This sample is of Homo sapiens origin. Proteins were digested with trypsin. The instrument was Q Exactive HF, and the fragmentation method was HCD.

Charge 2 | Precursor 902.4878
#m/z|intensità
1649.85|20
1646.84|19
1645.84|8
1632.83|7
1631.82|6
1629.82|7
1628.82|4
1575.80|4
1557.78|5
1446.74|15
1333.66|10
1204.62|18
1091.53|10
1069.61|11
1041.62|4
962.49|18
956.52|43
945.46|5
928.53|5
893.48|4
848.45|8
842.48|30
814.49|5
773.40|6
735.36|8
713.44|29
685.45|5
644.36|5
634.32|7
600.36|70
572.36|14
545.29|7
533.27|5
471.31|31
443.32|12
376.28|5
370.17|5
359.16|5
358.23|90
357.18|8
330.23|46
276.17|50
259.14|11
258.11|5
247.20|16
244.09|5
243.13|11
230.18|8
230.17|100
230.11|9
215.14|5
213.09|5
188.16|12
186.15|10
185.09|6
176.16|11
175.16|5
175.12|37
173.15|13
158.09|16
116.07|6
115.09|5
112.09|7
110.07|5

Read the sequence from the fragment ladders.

Precursor neutral mass is 1802.961 Da (m/z 902.4878, charge state 2+).

y series, C-terminal residue first, counted from water plus a proton (19.018):
y1 175.12: +156.10 = R
y2 276.17: +101.05 = T
y4 533.27: +257.10 = a gap (could be A + W, or C(+57.02) + P, or E + Q, in either order)
y5 634.32: +101.05 = T
y6 735.36: +101.04 = T
y7 848.45: +113.09 = L/I
y8 962.49: +114.04 = N
y9 1091.53: +129.04 = E
y10 1204.62: +113.09 = L/I
y11 1333.66: +129.04 = E
y12 1446.74: +113.08 = L/I
From the final y ion to the full peptide (MH+): 357.23 = Q with the terminal +229.16

b series, N-terminal end first, starting from the mass of a proton (1.007):
b1 358.23: +357.22 = Q with the terminal +229.16
b2 471.31: +113.08 = L/I
b3 600.36: +129.05 = E
b4 713.44: +113.08 = L/I
b5 842.48: +129.04 = E
b6 956.52: +114.04 = N
b7 1069.61: +113.09 = L/I

Sequence with mass gaps: [+229.1629]-QLELENLTT[gap 257.10]TR. Any L could be I.

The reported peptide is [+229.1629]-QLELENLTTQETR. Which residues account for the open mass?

The gap of 257.10 is QE, calculated 257.101.
The whole peptide comes to 1802.958 Da, against 1802.961 measured.

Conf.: near certain, 99%
Identified fragments: Imm-R-NH3 112.09 | y1-NH3 158.09 | y1 175.12 | internal LT 215.14 | internal TQ 230.11 | tag ion 230.17 | internal LE 243.13 | internal EN 244.09 | internal QE 258.11 | y2-NH3 259.14 | y2 276.17 | a1 330.23 | internal LEN 357.18 | b1 358.23 | internal TQE 359.16 | a2 443.32 | b2 471.31 | y4 533.27 | a3 572.36 | b3 600.36 | y5 634.32 | a4 685.45 | b4 713.44 | y6 735.36 | a5 814.49 | b5 842.48 | y7 848.45 | p-H2O^2+ 893.48 | a6 928.53 | y8-NH3 945.46 | b6 956.52 | y8 962.49 | a7 1041.62 | b7 1069.61 | y9 1091.53 | y10 1204.62 | y11 1333.66 | y12 1446.74